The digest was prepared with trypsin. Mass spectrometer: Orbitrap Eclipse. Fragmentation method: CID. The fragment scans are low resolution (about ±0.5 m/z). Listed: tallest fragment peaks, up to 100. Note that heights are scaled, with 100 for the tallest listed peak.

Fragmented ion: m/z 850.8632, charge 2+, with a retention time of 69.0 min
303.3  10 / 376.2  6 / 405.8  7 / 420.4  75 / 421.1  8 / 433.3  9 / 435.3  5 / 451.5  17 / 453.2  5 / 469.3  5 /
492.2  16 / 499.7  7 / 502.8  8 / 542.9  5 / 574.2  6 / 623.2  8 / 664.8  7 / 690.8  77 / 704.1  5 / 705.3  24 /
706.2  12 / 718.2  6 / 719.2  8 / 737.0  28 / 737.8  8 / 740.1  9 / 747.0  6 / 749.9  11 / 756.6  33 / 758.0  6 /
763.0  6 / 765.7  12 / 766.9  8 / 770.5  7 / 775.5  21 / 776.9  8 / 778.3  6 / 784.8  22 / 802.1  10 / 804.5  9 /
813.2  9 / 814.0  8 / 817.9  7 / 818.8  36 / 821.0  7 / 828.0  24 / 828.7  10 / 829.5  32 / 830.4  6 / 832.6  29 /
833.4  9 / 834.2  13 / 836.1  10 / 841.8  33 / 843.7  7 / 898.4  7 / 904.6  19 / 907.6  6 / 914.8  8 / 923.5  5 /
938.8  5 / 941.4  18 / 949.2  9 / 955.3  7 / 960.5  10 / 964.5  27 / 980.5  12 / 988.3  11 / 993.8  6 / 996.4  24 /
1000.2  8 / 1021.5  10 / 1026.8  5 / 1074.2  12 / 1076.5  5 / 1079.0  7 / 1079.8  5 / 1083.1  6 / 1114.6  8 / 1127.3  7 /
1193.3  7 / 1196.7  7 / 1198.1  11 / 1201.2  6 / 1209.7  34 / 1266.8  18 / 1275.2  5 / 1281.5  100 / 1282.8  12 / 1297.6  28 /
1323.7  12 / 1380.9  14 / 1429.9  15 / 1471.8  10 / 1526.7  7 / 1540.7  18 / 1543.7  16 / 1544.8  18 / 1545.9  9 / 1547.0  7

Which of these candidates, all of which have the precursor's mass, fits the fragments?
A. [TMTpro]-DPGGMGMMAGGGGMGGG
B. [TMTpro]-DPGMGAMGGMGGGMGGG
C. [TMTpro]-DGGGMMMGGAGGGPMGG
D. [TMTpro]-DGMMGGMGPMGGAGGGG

Final answer: B, [TMTpro]-DPGMGAMGGMGGGMGGG.

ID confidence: confident, 99%
Annotation:
420.4 b1
435.3 y6
492.2 y7
574.2 b3
623.2 y8
705.3 b4
706.2 b4 13C
833.4 b6
841.8 parent-H2O++
964.5 b7
996.4 y13
1021.5 b8
1209.7 b10
1281.5 y16
1323.7 b12
1540.7 a15